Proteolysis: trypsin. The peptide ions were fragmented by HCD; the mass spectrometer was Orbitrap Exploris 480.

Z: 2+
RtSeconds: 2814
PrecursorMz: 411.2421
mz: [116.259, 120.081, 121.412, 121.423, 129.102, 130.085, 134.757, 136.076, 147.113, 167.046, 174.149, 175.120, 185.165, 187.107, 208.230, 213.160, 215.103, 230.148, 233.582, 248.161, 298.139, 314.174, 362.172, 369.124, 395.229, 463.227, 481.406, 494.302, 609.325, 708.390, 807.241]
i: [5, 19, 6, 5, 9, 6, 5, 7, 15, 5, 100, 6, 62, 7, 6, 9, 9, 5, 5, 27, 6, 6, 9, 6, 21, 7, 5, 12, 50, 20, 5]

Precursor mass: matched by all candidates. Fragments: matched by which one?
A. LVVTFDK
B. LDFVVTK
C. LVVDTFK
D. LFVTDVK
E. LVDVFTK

LVDVFTK, choice E. In terms of matched b and y ions, the counts are 4 for A, 3 for B, 5 for C, 2 for D and 7 for E.

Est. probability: 0.99
Interpreted peaks:
120.081  immonium F
129.102  y1-H2O+
130.085  y1-NH3+
147.113  y1+
185.165  a2+
187.107  internal VD-CO
213.160  b2+
215.103  internal VD
230.148  y2-H2O+
248.161  y2+
314.174  internal VDV
362.172  internal DVF
395.229  y3+
494.302  y4+
609.325  y5+
708.390  y6+